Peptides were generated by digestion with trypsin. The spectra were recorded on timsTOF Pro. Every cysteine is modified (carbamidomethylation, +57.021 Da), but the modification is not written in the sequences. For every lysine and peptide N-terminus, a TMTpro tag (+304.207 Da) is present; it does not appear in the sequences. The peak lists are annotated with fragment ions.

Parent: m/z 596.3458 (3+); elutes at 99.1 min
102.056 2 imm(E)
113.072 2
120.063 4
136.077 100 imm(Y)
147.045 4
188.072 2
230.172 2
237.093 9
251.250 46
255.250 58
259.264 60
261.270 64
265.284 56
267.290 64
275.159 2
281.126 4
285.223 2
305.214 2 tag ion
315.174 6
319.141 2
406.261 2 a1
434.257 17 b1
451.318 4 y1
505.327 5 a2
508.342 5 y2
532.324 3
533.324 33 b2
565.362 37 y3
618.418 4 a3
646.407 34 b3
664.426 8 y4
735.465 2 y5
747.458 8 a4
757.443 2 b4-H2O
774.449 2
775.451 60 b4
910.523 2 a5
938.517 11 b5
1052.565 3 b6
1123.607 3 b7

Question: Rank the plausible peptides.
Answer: EVLEYNAVGGK
Posterior probability: 99%
Close rivals: nothing close